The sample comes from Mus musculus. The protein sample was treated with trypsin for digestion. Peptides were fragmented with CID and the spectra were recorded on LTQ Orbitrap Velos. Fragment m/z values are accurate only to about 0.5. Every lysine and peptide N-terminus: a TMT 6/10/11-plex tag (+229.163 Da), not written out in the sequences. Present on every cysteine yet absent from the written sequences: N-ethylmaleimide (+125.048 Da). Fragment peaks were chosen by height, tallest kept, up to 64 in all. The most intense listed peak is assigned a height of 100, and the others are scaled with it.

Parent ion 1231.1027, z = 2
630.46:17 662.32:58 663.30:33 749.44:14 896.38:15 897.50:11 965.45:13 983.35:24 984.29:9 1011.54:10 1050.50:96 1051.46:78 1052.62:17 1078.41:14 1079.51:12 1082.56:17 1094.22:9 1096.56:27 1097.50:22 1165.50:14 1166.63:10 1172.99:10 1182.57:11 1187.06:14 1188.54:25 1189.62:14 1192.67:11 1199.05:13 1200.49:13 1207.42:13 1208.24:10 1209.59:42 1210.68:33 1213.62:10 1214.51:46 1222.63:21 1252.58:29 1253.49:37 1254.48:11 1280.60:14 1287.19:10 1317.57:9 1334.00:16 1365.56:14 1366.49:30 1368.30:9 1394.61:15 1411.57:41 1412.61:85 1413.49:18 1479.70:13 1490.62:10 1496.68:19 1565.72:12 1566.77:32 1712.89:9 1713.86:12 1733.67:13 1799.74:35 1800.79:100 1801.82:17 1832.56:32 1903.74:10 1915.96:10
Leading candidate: GEMDSFSLISDSAYVAQNAAR 0.90
Mods: only the fixed ones
Elemental formula: C102[13C]4H166N27[15N]O37S
Backbone bonds with an ion: 9 of 20
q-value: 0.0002
From protein: Activating signal cointegrator 1 complex subunit 3 (Ascc3, E9PZJ8)
Protein positions: 1069-1089
Precursor neutral mass: 2460.191 Da
Fragment assignments: y10 (1050.50); y10 isotope (1051.46); b4 (662.32); b9 (1209.59); b11 (1411.57); y17 (1799.74); b4 isotope (663.30); b9 isotope (1210.68); y12 (1252.58); b8 (1096.56); b7 (983.35); b8 isotope (1097.50); y6 (630.46); b6 (896.38); b5 (749.44); y11 (1165.50); b8-H2O (1078.41); y13 (1365.56); b7-H2O (965.45); y15 (1565.72); y11 isotope (1166.63); b7 isotope (984.29); y16 (1712.89)